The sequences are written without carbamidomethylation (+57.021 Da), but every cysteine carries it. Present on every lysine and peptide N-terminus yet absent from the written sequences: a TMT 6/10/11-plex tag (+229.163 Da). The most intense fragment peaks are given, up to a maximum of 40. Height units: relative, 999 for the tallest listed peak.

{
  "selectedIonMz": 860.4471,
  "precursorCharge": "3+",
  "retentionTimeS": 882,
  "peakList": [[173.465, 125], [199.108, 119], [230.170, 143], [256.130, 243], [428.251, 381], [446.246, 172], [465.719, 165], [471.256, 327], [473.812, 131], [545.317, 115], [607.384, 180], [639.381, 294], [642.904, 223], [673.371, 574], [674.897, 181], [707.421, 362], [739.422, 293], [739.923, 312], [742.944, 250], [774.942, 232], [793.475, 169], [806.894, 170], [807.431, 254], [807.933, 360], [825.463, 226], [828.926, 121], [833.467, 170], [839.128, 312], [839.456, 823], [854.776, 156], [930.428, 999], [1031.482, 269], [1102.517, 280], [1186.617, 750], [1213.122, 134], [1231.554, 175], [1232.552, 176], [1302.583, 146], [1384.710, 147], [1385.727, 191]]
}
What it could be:
#1 KM(ox)LVTTEAEATPNSEEAQR	90%
Mods: oxidation on M2 | Elemental formula: C102[13C]8H185N27[15N]2O39S | Calculated mass: 2578.3314 Da | Precursor mass error: -4.6 ppm | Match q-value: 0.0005 | Protein's organism: Chlamydomonas reinhardtii | Observed mass: 2578.319 Da | Order not fixed by the main ion series: K1-V4, T5-E7, P12-R19
Annotation: whole tag = 230.170, y(8)^2+ = 465.719, b(4)^2+ = 473.812, b(7)^2+ = 639.381, b(8)^2+ = 674.897, b(9)^2+ = 739.422, b(9)^2+ M+1 = 739.923, b(10)^2+ = 774.942, b(11)^2+ = 825.463, precursor-NH3^3+ = 854.776, y(8) = 930.428, y(9) = 1031.482, y(10) = 1102.517, y(11) = 1231.554, y(11) M+1 = 1232.552, y(12) = 1302.583

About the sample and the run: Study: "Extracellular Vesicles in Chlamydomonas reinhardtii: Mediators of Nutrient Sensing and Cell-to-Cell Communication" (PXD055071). Source species: Chlamydomonas reinhardtii. Sample details: material: extracellular vesicles from culture medium. The protein sample was treated with trypsin for digestion. Recorded with HCD fragmentation (instrument: Orbitrap Fusion).